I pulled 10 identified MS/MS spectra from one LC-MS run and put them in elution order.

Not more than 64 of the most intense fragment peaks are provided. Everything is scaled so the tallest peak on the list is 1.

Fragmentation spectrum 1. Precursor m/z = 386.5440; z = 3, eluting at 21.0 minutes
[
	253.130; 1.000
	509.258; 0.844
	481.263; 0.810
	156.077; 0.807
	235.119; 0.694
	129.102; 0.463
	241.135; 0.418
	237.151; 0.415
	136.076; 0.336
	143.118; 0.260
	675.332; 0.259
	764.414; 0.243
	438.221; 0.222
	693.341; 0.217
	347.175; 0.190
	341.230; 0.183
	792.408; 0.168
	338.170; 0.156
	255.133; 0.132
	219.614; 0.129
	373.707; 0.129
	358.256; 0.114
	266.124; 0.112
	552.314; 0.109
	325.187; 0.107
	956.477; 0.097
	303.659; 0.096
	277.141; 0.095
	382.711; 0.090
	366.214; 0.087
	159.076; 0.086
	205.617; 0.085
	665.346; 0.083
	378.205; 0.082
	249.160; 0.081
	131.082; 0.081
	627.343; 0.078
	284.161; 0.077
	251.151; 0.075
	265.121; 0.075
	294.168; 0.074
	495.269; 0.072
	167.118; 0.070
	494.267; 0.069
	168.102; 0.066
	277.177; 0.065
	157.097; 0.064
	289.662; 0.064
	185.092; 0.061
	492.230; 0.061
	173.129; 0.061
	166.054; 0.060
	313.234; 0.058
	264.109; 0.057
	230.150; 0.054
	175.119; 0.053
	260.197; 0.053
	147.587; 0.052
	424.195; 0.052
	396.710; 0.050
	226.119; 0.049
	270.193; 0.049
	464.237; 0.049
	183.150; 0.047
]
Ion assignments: {"b2^2": 147.587, "y1": 156.077, "internal PS-CO": 157.097, "internal PS": 185.092, "b4^2": 219.614, "internal GAP": 226.119, "y2-H2O": 235.119, "y2": 253.130, "b5^2": 255.133, "b2-NH3": 277.141, "internal PSV": 284.161, "b2": 294.168, "b6^2": 303.659, "y6^2": 325.187, "b7-H2O^2": 338.170, "b7^2": 347.175, "y3": 366.214, "b8^2": 396.710, "b4": 438.221, "a5": 481.263, "b5-NH3": 492.230, "b5": 509.258, "y5": 552.314, "a7": 665.346, "b7-H2O": 675.332, "b7": 693.341, "a8": 764.414, "b8": 792.408}
Putative peptide: HRSGAPSVLPH - secure, 99%

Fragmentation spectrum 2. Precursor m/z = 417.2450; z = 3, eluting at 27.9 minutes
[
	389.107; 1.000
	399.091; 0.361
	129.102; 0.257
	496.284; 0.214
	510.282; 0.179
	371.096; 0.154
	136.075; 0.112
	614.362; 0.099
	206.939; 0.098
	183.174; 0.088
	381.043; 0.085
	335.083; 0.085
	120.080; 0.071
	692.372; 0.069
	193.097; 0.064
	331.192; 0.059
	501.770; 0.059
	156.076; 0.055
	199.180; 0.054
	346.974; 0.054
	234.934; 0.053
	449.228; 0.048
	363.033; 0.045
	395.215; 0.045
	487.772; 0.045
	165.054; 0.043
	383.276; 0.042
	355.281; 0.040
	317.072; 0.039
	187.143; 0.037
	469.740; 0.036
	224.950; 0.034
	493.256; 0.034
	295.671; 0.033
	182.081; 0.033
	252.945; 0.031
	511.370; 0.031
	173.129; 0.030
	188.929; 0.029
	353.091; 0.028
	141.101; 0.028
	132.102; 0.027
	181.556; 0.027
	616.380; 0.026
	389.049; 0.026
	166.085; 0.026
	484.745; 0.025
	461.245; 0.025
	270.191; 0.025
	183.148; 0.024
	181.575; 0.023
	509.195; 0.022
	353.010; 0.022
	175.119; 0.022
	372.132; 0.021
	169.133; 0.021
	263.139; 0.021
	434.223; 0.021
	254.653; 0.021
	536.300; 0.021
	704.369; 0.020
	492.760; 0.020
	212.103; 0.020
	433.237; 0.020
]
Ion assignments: {"y1": 132.102, "b2": 270.191, "a3": 355.281, "b3": 383.276, "b7-NH3^2": 433.237, "y7^2": 434.223, "b8-NH3^2": 501.770, "b8^2": 510.282, "b4": 511.370}
Putative peptide: RIIKPC[+57.0215]NHVL - probable, 90%

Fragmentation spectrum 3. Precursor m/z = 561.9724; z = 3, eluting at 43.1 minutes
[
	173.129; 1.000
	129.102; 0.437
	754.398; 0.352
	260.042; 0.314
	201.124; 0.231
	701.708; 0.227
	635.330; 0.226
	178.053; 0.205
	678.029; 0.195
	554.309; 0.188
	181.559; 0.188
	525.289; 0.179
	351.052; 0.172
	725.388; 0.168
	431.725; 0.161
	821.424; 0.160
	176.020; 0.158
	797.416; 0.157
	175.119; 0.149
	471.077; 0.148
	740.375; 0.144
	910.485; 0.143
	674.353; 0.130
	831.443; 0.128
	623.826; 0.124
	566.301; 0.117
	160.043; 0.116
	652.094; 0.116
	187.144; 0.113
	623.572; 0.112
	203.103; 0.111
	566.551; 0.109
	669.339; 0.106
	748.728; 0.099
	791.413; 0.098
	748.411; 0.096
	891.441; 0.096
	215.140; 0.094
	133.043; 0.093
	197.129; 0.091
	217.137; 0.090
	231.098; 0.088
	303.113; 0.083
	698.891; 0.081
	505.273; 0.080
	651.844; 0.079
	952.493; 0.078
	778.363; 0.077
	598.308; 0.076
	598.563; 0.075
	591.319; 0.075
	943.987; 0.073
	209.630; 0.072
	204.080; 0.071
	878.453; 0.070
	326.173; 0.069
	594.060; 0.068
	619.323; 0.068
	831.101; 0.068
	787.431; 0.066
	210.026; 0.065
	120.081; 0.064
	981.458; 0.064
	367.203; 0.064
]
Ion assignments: {"y5-H2O^2": 326.173, "y4": 554.309, "y11^2": 591.319, "y5": 669.339, "y13^2": 698.891, "y6": 740.375, "y14^2": 748.411, "b9": 831.443, "y8": 910.485}
Putative peptide: TSVSKASLGLADHREL - probable, 90%

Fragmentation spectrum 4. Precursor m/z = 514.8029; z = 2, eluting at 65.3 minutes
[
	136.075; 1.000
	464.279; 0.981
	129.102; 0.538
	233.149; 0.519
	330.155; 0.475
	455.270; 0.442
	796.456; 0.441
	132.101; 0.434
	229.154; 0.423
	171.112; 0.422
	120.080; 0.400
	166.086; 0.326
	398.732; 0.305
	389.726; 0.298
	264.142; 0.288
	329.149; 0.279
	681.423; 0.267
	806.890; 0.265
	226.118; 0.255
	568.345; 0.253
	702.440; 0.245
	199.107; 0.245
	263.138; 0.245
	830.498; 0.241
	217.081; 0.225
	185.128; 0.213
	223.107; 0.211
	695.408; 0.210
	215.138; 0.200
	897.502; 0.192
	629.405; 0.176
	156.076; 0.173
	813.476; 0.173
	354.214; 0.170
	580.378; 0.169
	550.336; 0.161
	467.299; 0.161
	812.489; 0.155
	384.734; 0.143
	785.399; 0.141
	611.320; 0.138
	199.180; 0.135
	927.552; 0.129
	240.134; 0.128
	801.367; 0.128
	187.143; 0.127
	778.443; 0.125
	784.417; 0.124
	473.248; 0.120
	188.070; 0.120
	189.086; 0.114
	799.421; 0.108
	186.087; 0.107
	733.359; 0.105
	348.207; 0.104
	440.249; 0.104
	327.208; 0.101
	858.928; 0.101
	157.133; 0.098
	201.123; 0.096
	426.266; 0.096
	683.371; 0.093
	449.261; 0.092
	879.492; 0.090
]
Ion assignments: {"y1": 132.101, "a2": 171.112, "internal DT-CO": 189.086, "b2": 199.107, "y2-H2O": 215.138, "internal DT": 217.081, "internal PQ": 226.118, "y2": 233.149, "internal PQK": 354.214, "b7-H2O^2": 389.726, "b7^2": 398.732, "b8-H2O^2": 440.249, "b8^2": 449.261, "y8-H2O^2": 455.270, "y8^2": 464.279, "internal PQKL": 467.299, "b5-H2O": 550.336, "b5": 568.345, "internal PQKLL": 580.378, "b6": 681.423, "internal PQKLLD": 695.408, "y6": 702.440, "b7-H2O": 778.443, "b7": 796.456, "y7-H2O": 812.489, "y7-NH3": 813.476, "y7": 830.498, "b8-H2O": 879.492, "b8": 897.502, "y8": 927.552}
Putative peptide: TPQKLLDTL - secure, 99%

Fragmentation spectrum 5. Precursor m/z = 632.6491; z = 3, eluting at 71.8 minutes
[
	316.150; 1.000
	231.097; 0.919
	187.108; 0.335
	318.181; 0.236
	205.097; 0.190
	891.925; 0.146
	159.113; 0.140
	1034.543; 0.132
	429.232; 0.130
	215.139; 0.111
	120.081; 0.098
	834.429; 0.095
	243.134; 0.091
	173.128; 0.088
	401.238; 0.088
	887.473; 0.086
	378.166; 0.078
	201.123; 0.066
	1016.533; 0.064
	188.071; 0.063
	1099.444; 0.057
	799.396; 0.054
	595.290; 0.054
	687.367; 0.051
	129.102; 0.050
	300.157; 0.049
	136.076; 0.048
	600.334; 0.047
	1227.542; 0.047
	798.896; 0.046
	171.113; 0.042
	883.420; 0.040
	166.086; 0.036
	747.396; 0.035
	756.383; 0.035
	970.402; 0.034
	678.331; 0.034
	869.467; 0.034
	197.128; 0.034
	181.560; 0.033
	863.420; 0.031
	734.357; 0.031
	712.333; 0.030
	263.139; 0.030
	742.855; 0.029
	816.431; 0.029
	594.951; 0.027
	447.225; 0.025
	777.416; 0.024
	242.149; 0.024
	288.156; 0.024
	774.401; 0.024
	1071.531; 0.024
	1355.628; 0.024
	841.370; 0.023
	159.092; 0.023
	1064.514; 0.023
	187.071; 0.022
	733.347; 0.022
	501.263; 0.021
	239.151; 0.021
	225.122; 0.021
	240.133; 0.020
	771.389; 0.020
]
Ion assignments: {"immonium F": 120.081, "y1": 166.086, "b2": 171.113, "b3": 300.157, "y14^3": 594.951, "y14^3+i": 595.290, "y10^2": 678.331, "y5": 712.333, "y11-H2O^2": 733.347, "y12^2": 798.896, "y12^2+i": 799.396, "y6": 841.370, "y13^2": 863.420, "y14-NH3^2": 883.420, "y14^2": 891.925, "y7": 970.402, "y8": 1099.444, "y9": 1227.542, "y10": 1355.628}
Putative peptide: LGELQKKEEEMRQMF - probable, 90%

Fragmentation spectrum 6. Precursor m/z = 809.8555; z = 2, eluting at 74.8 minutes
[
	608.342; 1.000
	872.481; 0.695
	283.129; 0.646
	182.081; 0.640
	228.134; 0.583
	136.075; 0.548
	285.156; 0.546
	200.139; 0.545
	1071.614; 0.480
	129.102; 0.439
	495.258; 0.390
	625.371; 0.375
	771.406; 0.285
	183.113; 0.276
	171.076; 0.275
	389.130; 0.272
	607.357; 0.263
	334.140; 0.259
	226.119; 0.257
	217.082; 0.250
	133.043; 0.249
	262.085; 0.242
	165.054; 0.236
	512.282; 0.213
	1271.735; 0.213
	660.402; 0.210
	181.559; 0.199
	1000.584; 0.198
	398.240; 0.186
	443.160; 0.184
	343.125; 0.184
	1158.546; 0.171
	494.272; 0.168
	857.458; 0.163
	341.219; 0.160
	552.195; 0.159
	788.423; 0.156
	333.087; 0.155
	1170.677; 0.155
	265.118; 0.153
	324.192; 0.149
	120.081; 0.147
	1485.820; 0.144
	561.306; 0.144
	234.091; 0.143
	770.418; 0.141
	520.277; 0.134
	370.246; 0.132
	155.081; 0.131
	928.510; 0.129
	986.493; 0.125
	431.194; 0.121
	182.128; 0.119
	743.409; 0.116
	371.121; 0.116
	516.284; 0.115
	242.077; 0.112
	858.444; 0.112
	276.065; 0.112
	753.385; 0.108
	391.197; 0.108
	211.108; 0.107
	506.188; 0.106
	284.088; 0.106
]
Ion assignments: {"immonium C(cam)": 133.043, "immonium Y": 136.075, "y1": 182.081, "a2": 200.139, "b2-NH3": 211.108, "internal SE": 217.082, "b2": 228.134, "internal C[+57.0215]T-CO": 234.091, "internal C[+57.0215]T": 262.085, "y2-H2O": 265.118, "internal DC[+57.0215]": 276.065, "y2": 283.129, "internal LGN": 285.156, "b3-NH3": 324.192, "internal GDC[+57.0215]": 333.087, "b3": 341.219, "a4": 370.246, "internal SEGD": 389.130, "internal NLY": 391.197, "b4": 398.240, "y3": 443.160, "b5-H2O": 494.272, "b5-NH3": 495.258, "b5": 512.282, "b6-H2O": 607.357, "b6-NH3": 608.342, "b6": 625.371, "b7-H2O": 770.418, "b7-NH3": 771.406, "b7": 788.423, "b8-H2O": 857.458, "b8-NH3": 858.444, "b9-H2O": 986.493, "b11-H2O": 1158.546}
Putative peptide: QVLGNLYSEGDC[+57.0215]TY - secure, 99%

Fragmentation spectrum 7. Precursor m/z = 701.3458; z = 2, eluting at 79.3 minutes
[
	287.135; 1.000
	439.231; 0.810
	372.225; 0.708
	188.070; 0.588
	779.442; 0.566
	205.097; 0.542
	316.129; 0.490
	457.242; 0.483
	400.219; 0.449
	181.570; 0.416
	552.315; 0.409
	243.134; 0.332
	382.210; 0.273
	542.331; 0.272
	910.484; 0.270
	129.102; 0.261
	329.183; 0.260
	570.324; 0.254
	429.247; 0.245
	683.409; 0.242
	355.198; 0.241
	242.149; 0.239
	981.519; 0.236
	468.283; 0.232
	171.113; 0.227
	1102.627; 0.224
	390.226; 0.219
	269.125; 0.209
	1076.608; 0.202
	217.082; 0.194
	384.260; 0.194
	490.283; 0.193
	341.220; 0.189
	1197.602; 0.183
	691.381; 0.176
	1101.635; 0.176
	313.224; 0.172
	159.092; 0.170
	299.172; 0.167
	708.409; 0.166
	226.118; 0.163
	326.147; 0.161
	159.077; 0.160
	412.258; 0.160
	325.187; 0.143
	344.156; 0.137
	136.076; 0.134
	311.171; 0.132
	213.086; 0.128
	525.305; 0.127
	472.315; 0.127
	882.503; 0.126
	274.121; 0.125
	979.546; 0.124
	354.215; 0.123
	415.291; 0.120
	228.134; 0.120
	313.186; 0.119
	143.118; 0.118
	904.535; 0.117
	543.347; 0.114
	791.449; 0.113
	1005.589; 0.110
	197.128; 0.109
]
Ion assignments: {"b2": 159.077, "immonium W": 159.092, "y1": 205.097, "y2-H2O": 316.129, "b9^2": 390.226, "b8-NH3": 691.381, "b8": 708.409, "b9": 779.442, "b10": 910.484, "b11": 981.519, "b13": 1197.602}
Putative peptide: TGKGGPPLAMASEW - probable, 90%

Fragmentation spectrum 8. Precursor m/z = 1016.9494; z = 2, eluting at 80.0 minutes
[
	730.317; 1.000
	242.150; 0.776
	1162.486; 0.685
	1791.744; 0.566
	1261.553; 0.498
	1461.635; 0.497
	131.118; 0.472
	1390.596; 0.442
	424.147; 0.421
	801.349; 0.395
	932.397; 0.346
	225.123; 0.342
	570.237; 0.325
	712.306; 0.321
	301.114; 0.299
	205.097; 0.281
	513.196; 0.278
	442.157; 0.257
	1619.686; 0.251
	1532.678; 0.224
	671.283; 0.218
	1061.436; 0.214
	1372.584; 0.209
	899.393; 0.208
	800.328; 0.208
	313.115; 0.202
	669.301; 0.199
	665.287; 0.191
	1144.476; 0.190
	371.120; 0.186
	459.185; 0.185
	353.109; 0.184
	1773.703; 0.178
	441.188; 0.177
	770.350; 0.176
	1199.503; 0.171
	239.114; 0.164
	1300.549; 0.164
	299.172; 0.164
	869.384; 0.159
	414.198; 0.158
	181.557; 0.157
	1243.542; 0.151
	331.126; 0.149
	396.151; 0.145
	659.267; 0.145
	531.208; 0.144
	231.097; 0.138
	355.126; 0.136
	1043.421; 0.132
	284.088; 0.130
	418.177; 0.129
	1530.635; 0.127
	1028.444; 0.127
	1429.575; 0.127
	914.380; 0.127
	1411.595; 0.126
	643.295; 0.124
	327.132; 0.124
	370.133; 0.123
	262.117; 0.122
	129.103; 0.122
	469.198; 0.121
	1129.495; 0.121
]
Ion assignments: {"y1": 205.097, "b2-NH3": 225.123, "internal TE": 231.097, "internal HT": 239.114, "b2": 242.150, "y2": 262.117, "b3": 299.172, "internal QGD": 301.114, "internal GDSA": 331.126, "b4": 414.198, "b7": 643.295, "y6-H2O": 712.306, "y6": 730.317, "y7": 801.349, "y8-H2O": 914.380, "y8": 932.397, "y9-H2O": 1043.421, "y9": 1061.436, "y10-H2O": 1144.476, "y10": 1162.486, "y11-H2O": 1243.542, "y11": 1261.553, "y12-H2O": 1372.584, "y12": 1390.596, "y13": 1461.635, "y14": 1532.678, "y15": 1619.686, "y17": 1791.744}
Putative peptide: IQGDSAAEVTEMAHTETGW - secure, 99%

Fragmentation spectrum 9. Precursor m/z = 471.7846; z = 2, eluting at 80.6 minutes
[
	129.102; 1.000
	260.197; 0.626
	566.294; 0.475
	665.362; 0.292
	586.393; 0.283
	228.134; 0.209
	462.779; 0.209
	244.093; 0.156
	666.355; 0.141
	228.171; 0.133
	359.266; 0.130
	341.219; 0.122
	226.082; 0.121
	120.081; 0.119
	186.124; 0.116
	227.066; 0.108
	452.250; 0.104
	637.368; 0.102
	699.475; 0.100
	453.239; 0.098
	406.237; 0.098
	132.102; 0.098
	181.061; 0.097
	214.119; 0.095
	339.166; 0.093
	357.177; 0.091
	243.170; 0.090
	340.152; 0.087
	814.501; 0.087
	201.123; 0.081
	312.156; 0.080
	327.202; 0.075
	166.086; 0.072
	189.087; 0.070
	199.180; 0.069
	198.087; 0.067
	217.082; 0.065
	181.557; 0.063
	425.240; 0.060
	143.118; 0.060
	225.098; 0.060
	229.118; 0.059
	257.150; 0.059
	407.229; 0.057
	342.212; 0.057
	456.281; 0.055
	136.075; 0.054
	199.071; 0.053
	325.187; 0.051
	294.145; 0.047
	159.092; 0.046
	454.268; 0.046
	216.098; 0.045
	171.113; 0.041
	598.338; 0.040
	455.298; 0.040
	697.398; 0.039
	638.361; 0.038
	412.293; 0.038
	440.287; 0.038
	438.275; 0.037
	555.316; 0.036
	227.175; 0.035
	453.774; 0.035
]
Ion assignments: {"y1": 132.102, "internal NV-CO": 186.124, "internal LL-CO": 199.180, "internal DL-CO": 201.123, "internal NV": 214.119, "a2": 216.098, "b2-H2O": 226.082, "b2-NH3": 227.066, "internal LL": 227.175, "internal LN": 228.134, "internal VK": 228.171, "internal DL": 229.118, "y2-NH3": 243.170, "b2": 244.093, "y2": 260.197, "internal LNV": 327.202, "b3-H2O": 339.166, "b3-NH3": 340.152, "internal LLN": 341.219, "internal NVK": 342.212, "b3": 357.177, "y3": 359.266, "b7^2": 406.237, "internal LLNV": 440.287, "b4-H2O": 452.250, "b4-NH3": 453.239, "y4-H2O": 455.298, "y4-NH3": 456.281, "precursor-H2O^2": 462.779, "b5-H2O": 566.294, "y5": 586.393, "b6-H2O": 665.362, "y6": 699.475, "y7": 814.501}
Putative peptide: QDLLNVKL - secure, 99%

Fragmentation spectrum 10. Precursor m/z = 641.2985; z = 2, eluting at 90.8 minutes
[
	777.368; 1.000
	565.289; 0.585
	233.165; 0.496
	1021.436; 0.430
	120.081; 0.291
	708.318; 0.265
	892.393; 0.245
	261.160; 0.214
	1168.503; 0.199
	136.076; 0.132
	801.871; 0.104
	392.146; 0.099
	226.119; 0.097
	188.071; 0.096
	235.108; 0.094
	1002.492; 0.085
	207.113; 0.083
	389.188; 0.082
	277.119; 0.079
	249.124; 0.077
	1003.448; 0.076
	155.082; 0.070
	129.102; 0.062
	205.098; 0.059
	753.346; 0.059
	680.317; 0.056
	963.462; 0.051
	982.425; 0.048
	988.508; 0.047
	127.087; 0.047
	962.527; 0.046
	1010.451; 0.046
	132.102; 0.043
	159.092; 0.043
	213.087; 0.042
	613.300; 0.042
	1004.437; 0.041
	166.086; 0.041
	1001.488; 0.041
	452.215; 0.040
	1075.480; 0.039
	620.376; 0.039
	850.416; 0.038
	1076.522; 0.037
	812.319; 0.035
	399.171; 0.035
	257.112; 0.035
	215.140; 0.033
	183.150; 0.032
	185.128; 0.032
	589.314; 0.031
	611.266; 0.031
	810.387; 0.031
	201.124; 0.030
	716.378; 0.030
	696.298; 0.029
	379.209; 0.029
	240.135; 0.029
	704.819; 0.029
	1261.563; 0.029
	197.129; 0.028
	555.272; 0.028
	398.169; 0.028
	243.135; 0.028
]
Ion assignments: {"immonium F": 120.081, "immonium W": 159.092, "y1": 166.086, "y2-H2O": 205.098, "internal DP": 213.087, "a2": 233.165, "internal FE-CO": 249.124, "b2": 261.160, "internal FE": 277.119, "y3": 379.209, "y6^2": 389.188, "internal FED": 392.146, "internal PDWR": 555.272, "y4": 565.289, "y5": 680.317, "y6": 777.368, "y7": 892.393, "y8": 1021.436, "y9": 1168.503}
Putative peptide: IFEDPDWRGF - secure, 99%

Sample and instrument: The biological source of the sample is Homo sapiens. The protease used was chymotrypsin. Data were collected with HCD fragmentation on Orbitrap Eclipse.